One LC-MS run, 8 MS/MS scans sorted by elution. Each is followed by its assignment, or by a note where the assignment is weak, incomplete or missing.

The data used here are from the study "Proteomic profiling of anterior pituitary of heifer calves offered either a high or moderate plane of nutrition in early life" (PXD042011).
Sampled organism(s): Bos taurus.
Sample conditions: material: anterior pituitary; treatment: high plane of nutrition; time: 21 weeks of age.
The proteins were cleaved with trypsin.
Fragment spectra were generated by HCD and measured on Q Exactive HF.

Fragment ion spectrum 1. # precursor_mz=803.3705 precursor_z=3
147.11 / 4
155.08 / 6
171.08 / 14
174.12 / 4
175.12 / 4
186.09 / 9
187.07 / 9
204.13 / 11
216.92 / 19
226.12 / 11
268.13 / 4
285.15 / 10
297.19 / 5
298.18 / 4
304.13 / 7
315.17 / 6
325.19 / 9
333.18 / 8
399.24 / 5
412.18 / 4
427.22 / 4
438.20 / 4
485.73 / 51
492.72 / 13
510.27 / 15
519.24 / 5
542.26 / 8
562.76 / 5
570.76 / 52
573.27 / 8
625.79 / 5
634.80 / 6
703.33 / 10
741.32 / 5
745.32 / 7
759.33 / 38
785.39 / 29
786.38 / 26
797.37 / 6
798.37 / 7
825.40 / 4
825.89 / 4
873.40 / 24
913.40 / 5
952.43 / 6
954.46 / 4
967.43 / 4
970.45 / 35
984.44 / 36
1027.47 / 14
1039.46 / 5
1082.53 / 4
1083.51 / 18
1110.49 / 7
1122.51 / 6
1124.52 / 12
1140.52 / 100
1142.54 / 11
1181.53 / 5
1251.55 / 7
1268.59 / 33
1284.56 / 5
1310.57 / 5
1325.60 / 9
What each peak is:
147.11 → y1 +K
204.13 → y2 +G
333.18 → y3 +E
519.24 → y5 +GE
703.33 → y7 +PS
873.40 → y9 +P[+15.9949]G
970.45 → y10 +P
485.73 → y10²⁺
1027.47 → y11 +G
1325.60 → y14 +GQP[+15.9949]
825.40 → y18²⁺
187.07 → b2 +GE
573.27 → b6
759.33 → b8 +GE
913.40 → b10 +PG
984.44 → b11 +A
492.72 → b11²⁺
1083.51 → b12 +V
542.26 → b12²⁺
1140.52 → b13 +G
570.76 → b13²⁺
1268.59 → b14 +Q
634.80 → b14²⁺
315.17 → y3-H2O
952.43 → y10-H2O
741.32 → b8-H2O
1122.51 → b13-H2O
1251.55 → b14-NH3
625.79 → b14-H2O²⁺
797.37 → precursor-H2O³⁺
155.08 → int(PG)
171.08 → int(P[+15.9949]G)
186.09 → int(GQ)
226.12 → int(PGA)
268.13 → int(P[+15.9949]GP)
285.15 → int(VGQ)
325.19 → int(PGAV)
412.18 → int(P[+15.9949]GPSG)
438.20 → int(P[+15.9949]GPP[+15.9949]G)
510.27 → int(PGAVGQ)
Candidate: GESGNKGEPGAVGQP[+15.9949]GPP[+15.9949]GPSGEEGK
Reliability: moderate, 75%
Neutral mass: 2407.090 Da

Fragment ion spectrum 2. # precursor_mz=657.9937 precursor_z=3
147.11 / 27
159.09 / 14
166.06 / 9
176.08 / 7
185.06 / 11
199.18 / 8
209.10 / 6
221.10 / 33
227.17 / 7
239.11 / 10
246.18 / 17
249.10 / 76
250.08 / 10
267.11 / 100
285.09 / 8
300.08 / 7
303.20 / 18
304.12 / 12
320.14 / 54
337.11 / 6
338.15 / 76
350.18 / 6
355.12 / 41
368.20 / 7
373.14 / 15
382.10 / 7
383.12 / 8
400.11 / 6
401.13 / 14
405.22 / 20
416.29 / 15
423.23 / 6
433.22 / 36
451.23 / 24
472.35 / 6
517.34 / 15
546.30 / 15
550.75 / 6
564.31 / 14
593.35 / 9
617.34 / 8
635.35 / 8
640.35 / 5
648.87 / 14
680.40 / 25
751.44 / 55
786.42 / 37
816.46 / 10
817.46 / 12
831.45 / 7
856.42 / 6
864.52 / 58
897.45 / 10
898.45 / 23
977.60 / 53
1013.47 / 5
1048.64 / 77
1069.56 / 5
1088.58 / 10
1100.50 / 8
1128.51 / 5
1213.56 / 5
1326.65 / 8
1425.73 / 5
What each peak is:
147.11 → y1 +K
246.18 → y2 +V
472.35 → y4 +LL
831.45 → y7 +DED
786.42 → y13²⁺
185.06 → b2 +SD[-18.0106]
300.08 → b3 +D
401.13 → b4 +T
383.12 → b4-H2O
373.14 → a4
Candidate: SD[-18.0106]DTPNRPYLDEDLLVK
Reliability: very low, 20%
Alternatives: S[-18.0106]DDTPNRPYLDEDLLVK (very low, 15%); SDD[-18.0106]TPNRPYLDEDLLVK (very low, 5%)
Same sequence; the site is what is uncertain.
Neutral mass: 1970.959 Da

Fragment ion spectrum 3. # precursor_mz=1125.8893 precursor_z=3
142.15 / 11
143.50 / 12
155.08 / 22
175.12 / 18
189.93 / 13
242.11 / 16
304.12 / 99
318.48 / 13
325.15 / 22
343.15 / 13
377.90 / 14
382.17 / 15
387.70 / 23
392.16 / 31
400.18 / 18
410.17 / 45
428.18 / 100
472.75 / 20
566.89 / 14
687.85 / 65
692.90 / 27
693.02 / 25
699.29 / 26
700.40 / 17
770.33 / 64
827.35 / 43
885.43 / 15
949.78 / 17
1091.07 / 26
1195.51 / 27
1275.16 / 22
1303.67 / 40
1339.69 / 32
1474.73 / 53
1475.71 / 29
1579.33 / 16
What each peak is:
175.12 → y1 +R
387.70 → y7²⁺
472.75 → y9²⁺ +GL
687.85 → y13²⁺
1091.07 → y22²⁺
1275.16 → y26²⁺
1303.67 → y27²⁺ +G
1474.73 → y31²⁺
155.08 → b2 +GP
242.11 → b3 +S
428.18 → b5 +GE
699.29 → b8 +P[+15.9949]GT
770.33 → b9 +A
827.35 → b10 +G
1195.51 → b14
410.17 → b5-H2O
400.18 → a5
325.15 → int(GPP[+15.9949]G)
Candidate: GPSGEP[+15.9949]GTAGPP[+15.9949]GTP[+15.9949]GPQGLLGAP[+15.9949]GFLGLP[+15.9949]GSRGER
Reliability: very low, 35%
Neutral mass: 3374.646 Da

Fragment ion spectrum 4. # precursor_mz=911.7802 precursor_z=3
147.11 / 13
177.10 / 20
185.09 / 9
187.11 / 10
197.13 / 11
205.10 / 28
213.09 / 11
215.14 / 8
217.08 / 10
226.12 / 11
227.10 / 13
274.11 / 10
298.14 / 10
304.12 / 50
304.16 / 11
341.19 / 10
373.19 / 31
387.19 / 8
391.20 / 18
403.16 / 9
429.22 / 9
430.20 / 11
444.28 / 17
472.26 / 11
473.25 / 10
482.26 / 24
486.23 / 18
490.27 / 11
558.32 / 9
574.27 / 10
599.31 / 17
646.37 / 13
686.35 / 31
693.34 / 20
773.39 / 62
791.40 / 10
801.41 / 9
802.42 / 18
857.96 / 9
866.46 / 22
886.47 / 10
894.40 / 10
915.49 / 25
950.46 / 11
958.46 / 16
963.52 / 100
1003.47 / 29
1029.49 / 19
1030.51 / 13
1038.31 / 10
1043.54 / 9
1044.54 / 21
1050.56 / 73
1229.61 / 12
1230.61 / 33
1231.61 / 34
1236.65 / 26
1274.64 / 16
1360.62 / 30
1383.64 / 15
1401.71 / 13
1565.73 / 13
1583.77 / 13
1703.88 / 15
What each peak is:
773.39 → y9
886.47 → y10 +I
1274.64 → y13 +PQY
686.35 → y14²⁺ +P
226.12 → b3 +APG
791.40 → b8
1003.47 → b10 +PD
1360.62 → b13 +PPY
373.19 → y4-NH3
Candidate: APGPEPELPDPPYPPQYIPAAGSSGAR via the M+2 peak
Reliability: moderate, 75%
Neutral mass: 2732.319 Da (M+2 peak)

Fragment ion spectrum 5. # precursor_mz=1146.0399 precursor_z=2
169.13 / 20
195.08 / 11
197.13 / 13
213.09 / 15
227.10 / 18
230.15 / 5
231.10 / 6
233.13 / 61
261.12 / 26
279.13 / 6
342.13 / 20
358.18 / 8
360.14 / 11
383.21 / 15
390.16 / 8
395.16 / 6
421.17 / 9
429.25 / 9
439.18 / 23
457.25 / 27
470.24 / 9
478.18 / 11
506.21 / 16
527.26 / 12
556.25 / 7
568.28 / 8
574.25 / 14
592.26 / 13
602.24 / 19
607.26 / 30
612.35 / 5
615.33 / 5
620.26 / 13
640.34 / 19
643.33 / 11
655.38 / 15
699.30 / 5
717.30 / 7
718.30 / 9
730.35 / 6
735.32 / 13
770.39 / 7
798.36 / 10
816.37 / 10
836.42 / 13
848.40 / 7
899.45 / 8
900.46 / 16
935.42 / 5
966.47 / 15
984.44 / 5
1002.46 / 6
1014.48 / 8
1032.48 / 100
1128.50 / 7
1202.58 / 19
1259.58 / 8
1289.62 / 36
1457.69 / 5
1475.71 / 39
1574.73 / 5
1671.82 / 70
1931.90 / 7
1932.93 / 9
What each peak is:
506.21 → y4
607.26 → y5 +T
735.32 → y6 +Q
848.40 → y7 +L
935.42 → y8 +S
1032.48 → y9 +P
1202.58 → y11 +GL
1289.62 → y12 +S
1475.71 → y13 +W
1671.82 → y15 +PV
836.42 → y15²⁺
966.47 → y17²⁺ +PY
231.10 → b2 +ET
360.14 → b3 +E
620.26 → b5 +PY
717.30 → b6 +P
816.37 → b7 +V
1002.46 → b8 +W
1259.58 → b11 +SGL
718.30 → y6-NH3
1014.48 → y9-H2O
1457.69 → y13-H2O
213.09 → b2-H2O
342.13 → b3-H2O
439.18 → b4-H2O
602.24 → b5-H2O
699.30 → b6-H2O
798.36 → b7-H2O
984.44 → b8-H2O
1128.50 → b10-H2O
592.26 → a5
169.13 → int(PV-CO)
197.13 → int(PV)
227.10 → int(EP)
230.15 → int(TK)
233.13 → int(PY-CO)
261.12 → int(PY)
358.18 → int(PYP)
383.21 → int(PVW)
390.16 → int(EPY)
457.25 → int(PYPV)
470.24 → int(PVWS)
527.26 → int(PVWSG)
640.34 → int(PVWSGL)
643.33 → int(PYPVW)
655.38 → int(PSLQTK)
730.35 → int(PYPVWS)
Candidate: ETEPYPVWSGLPSLQTKDED
Reliability: very high, 99%
Theoretical neutral mass: 2290.0641 Da
Neutral mass: 2290.065 Da
Peptide ends: one end was not made by the enzyme
Order not fixed by the main ion series: E1-T2, P4-Y5, G10-L11, K17-D20

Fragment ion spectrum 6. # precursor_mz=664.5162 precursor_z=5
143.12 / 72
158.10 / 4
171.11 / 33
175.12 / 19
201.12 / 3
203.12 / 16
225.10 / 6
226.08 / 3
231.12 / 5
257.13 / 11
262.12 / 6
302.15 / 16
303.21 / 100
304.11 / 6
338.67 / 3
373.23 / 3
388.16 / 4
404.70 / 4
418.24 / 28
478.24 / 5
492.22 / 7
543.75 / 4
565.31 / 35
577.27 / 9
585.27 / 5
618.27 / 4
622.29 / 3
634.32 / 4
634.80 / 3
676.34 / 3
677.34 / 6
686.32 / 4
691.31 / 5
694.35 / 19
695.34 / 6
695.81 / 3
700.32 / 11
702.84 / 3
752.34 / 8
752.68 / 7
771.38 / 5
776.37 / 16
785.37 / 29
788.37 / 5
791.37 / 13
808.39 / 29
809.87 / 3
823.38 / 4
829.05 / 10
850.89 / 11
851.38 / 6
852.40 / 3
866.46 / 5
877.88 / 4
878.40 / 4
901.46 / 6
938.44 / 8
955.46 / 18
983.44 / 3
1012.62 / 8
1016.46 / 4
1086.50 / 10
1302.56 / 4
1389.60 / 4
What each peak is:
175.12 → y1 +R
303.21 → y2 +K
418.24 → y3 +D
565.31 → y4 +F
694.35 → y5 +E
808.39 → y6 +N
404.70 → y6²⁺
955.46 → y7 +F
478.24 → y7²⁺
1086.50 → y8 +M
543.75 → y8²⁺
1389.60 → y11 +SSE
877.88 → y14²⁺ +HDL
752.34 → y18³⁺
785.37 → y19³⁺ +V
788.37 → b20³⁺
676.34 → y5-H2O
338.67 → y5-H2O²⁺
791.37 → y6-NH3
938.44 → y7-NH3
201.12 → a2
143.12 → int(AV-CO)
171.11 → int(AV)
225.10 → int(SH)
262.12 → int(FN)
388.16 → int(SHY)
677.34 → y5-H2O 13C
Candidate: DLFDRAVM[+15.9949]VSHYIHDLSSEMFNEFDKR via the M+1 peak
Reliability: high, 95%
Theoretical neutral mass: 3316.5281 Da
Neutral mass: 3317.545 Da (M+1 peak)
Order not fixed by the main ion series: D1-M8, S10-I13, H14-L16, S17-E19

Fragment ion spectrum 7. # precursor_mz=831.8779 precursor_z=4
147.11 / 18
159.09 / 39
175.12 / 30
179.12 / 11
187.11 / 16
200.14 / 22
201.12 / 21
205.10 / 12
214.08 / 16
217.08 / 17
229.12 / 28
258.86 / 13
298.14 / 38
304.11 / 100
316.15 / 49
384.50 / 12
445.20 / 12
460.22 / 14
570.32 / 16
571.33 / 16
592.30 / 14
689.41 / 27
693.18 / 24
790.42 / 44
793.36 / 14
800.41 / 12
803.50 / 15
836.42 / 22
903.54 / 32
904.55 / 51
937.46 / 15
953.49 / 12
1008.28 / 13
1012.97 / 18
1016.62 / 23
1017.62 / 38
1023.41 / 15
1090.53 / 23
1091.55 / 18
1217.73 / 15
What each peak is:
175.12 → y1 +R
790.42 → y6
953.49 → y7 +Y
1090.53 → y8 +H
1012.97 → y17²⁺
187.11 → b2 +VS
316.15 → b3 +E
1023.41 → b8
298.14 → b3-H2O
159.09 → immonium W
Candidate: VSEVFDC[+57.0215]WFESGSMPYAQIHYPFENKR via the M+1 peak
Reliability: high, 90%
Theoretical neutral mass: 3322.4852 Da
Protein: Isoleucine--tRNA ligase, cytoplasmic (IARS1, A0AAA9TK25)
Neutral mass: 3323.482 Da (M+1 peak)
Order not fixed by the main ion series: V1-S2, V4-W8, F9-E10, S11-I19, P22-K26

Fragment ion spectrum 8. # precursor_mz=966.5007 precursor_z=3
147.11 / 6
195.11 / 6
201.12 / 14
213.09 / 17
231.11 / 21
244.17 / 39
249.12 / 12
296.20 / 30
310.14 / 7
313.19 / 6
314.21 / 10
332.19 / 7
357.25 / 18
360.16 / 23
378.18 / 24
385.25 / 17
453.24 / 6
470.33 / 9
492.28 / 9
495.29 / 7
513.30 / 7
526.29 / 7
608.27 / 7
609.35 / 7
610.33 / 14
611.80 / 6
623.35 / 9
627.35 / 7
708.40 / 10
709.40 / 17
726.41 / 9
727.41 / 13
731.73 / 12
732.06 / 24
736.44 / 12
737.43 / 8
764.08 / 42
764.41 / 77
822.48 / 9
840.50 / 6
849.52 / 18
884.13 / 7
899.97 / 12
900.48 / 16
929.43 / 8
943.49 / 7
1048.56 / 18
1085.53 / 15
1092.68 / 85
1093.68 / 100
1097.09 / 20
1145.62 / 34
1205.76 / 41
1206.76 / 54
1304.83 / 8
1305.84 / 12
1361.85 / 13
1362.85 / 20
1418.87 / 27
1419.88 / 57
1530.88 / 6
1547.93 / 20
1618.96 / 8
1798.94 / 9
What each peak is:
147.11 → y1 +K
332.19 → y3 +GQ
929.43 → y8
1085.53 → y10 +GV
611.80 → y11²⁺ +H
1798.94 → y17
899.97 → y17²⁺
943.49 → y18²⁺ +S
1048.56 → y20²⁺ +PL
1097.09 → y21²⁺ +P
1145.62 → y22²⁺ +P
249.12 → b2 +FT
608.27 → b5 +FPD
231.11 → b2-H2O
378.18 → b3-H2O
900.48 → y17²⁺ 13C
Candidate: FTFPDPPPLSPPVLGLHGVTFGYEGQK
Reliability: high, 90%
Theoretical neutral mass: 2896.4800 Da
Protein: ATP-binding cassette sub-family F member 1 (ABCF1, A0A3Q1NB13)
Neutral mass: 2896.480 Da
Order not fixed by the main ion series: F1-T2, F3-D5, P8-L9, P11-L16, G18-V19, T20-E24, G25-Q26